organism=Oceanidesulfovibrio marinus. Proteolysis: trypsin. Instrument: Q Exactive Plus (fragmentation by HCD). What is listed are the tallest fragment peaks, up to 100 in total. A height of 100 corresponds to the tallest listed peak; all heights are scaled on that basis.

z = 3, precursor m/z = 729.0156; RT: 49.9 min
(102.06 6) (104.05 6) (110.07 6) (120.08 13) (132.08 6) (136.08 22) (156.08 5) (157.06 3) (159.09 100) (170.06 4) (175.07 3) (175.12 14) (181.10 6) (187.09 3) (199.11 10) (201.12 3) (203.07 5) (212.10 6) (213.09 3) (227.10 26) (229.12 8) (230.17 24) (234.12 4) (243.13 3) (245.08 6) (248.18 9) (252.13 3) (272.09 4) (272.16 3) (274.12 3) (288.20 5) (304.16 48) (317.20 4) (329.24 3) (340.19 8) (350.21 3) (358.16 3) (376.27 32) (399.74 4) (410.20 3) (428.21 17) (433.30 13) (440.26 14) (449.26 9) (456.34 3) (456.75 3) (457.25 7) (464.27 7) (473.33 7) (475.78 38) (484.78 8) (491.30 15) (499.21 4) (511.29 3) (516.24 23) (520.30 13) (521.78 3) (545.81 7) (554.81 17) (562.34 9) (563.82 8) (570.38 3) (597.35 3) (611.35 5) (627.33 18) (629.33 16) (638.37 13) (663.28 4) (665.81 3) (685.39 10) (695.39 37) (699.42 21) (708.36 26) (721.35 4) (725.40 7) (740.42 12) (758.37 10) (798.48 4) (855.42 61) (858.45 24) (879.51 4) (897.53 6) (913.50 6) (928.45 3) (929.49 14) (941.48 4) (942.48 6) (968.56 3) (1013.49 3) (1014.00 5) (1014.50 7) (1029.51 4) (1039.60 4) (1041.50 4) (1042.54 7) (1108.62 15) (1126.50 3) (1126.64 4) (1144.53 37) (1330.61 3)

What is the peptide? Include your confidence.
[TMT6plex]-SFYLDSSDWPELPDER (99%)

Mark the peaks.
Imm-W 159.09
y7 855.42
y2 304.16
b8 1144.53
tag ion 230.17
y4 516.24
Imm-Y 136.08
b3 627.33
y7^2 428.21
y5 629.33
y1 175.12
Imm-F 120.08
b4 740.42
y6 758.37
int. PEL 340.19
b2 464.27
Imm-E 102.06
b6 942.48
y8 1041.50
b1 317.20
b7 1029.51
y4-17 499.21
b9 1330.61

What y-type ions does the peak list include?
y1, y2, y4, y5, y6, y7 and y8.

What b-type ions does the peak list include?
b1, b2, b3, b4, b6, b7, b8 and b9.

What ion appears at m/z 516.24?
The ion at m/z 516.24 is y4, corresponding to the last 4 residues (PDER), charge 1+.